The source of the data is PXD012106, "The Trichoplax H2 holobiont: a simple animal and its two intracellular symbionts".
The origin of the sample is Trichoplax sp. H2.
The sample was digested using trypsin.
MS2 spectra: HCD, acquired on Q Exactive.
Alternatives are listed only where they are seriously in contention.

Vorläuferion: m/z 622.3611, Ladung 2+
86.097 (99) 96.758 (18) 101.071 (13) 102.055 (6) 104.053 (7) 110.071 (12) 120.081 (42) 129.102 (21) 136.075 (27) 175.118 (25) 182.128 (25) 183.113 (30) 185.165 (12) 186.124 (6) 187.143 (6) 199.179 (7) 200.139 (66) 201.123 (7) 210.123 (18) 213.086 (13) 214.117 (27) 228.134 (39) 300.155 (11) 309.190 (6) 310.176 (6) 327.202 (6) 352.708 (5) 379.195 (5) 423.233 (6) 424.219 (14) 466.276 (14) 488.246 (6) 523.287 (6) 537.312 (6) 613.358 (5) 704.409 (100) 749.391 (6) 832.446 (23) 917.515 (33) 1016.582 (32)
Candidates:
#1 QVVNVPSFVVR (90%)
Calculated monoisotopic mass: 1242.7085 Da | Precursor error: -0.7 ppm | Share of listed intensity explained: 56% | Order not shown by the fragments: Q1-V2, N4-V5, P6-V10
Annotation: a1 101.071, imm(F) 120.081, y1 175.118, int(VN-28) 186.124, a2 200.139, b2-18 210.123, int(VN) 214.117, b2 228.134, b3-18 309.190, b3-17 310.176, b3 327.202, y6(2+) 352.708, b4-18 423.233, b4-17 424.219, b5-17 523.287, p-18(2+) 613.358, y6 704.409, y8 917.515, y9 1016.582